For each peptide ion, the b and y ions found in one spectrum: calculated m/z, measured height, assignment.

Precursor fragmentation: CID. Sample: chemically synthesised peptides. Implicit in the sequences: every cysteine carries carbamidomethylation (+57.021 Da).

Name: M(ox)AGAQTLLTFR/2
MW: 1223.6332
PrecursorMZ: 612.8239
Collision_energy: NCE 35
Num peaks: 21
175.119 2 y1
219.080 27 b2
276.101 16 b3
322.187 32 y2
347.138 27 b4
423.235 100 y3
439.758 2 y7 2+
475.197 24 b5
503.788 1 y9 2+
536.319 80 y4
576.245 11 b6
649.403 34 y5
689.329 23 b7
750.451 74 y6
802.413 36 b8
878.509 76 y7
903.460 13 b9
949.547 26 y8
1006.568 78 y9
1050.529 6 b10
1077.605 10 y10

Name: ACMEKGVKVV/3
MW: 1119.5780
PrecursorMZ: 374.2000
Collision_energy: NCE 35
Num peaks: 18
118.086 8 y1
173.128 2 y3 2+
217.155 5 y2
232.075 22 b2
251.173 4 y5 2+
310.630 5 b5 2+
315.221 19 y6 2+
339.141 9 b6 2+
345.250 13 y3
363.116 15 b3
444.318 4 y4
445.262 100 y8 2+
452.723 3 b8 2+
492.158 11 b4
501.340 26 y5
502.257 28 b9 2+
525.278 58 y9 2+
629.434 6 y6

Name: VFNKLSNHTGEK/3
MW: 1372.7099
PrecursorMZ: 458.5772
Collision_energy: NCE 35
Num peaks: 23
147.113 4 y1
247.144 14 b2
286.145 2 y5 2+
333.177 5 y3
343.167 2 y6 2+
361.187 2 b3
386.683 4 y7 2+
434.225 14 y4
443.225 10 y8 2+
470.754 3 b8 2+
489.282 2 b4
507.272 10 y9 2+
521.277 4 b9 2+
549.788 1 b10 2+
564.294 83 y10 2+
571.283 5 y5
602.366 3 b5
614.309 23 b11 2+
637.828 100 y11 2+
685.326 2 y6
772.358 6 y7
803.441 2 b7
885.442 6 y8

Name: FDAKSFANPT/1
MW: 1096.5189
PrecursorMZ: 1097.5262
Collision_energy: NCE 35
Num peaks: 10
462.235 4 b4
549.267 7 y5
636.299 5 y6
696.335 14 b6
764.394 6 y7
767.372 39 b7
835.431 88 y8
881.415 100 b8
950.458 3 y9
978.468 22 b9

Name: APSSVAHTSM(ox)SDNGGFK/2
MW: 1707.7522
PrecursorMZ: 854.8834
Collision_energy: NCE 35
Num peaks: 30
351.203 6 y3
408.224 12 y4
442.230 12 b5
513.267 19 b6
522.267 81 y5
598.754 6 y11 2+
634.272 12 y12 2+
637.294 6 y6
650.326 50 b7
651.275 19 b13 2+
724.326 25 y7
727.322 50 y14 2+
751.373 38 b8
770.838 56 y15 2+
781.831 12 b16 2+
819.365 31 y16 2+
838.405 25 b9
871.361 12 y8
958.393 69 y9
985.441 19 b10
1059.441 81 y10
1072.473 6 b11
1187.500 62 b12
1196.500 94 y11
1267.537 100 y12
1301.543 12 b13
1358.564 6 b14
1366.606 6 y13
1453.638 6 y14
1540.670 6 y15